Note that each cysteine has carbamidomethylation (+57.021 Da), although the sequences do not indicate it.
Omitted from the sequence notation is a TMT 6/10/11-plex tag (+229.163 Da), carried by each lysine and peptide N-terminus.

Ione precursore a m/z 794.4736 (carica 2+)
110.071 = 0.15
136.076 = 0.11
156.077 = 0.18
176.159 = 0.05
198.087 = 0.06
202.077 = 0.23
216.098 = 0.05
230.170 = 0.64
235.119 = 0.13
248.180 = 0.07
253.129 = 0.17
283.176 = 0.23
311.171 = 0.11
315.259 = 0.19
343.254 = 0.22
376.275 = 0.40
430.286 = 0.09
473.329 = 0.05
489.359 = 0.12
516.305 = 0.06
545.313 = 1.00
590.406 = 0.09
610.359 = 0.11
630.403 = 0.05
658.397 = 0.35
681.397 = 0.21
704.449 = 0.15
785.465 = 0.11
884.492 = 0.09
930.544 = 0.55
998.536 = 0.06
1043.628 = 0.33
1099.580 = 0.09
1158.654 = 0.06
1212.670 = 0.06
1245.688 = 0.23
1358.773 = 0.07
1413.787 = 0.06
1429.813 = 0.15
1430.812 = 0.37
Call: ISDLPENTIK - firm
PTMs: only the fixed ones | Elemental formula: C65[13C]8H124N14[15N]2O22 | Monoisotopic mass: 1586.9285 Da | Intensity explained: 66% | Protein: Lysophospholipid acyltransferase family protein (EU348_03975, A0A411DJ29) | Residues: 582-591 | Order not shown by the fragments: P5-E6
Marked peaks: 545.313 [b3]; 230.170 [intact tag]; 930.544 [y6]; 376.275 [y1]; 658.397 [b4]; 1043.628 [y7]; 1245.688 [y9]; 343.254 [b1]; 315.259 [a1]; 704.449 [y4]; 489.359 [y2]; 785.465 [prec-H2O²⁺]; 884.492 [b6]; 430.286 [b2]; 1099.580 [b8]; 590.406 [y3]; 1212.670 [b9]; 198.087 [int(NT-H2O)]; 998.536 [b7]; 1158.654 [y8]; 216.098 [int(NT)]; 630.403 [a4]

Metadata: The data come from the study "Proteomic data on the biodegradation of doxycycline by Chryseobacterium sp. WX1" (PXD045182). The biological source of the sample is Chryseobacterium sp. P567. The sample: strain: WX1; material: cells; time: 24 h; medium: doxycycline degradation medium. Digestion: trypsin. Recorded with HCD fragmentation (instrument: Orbitrap Exploris 480).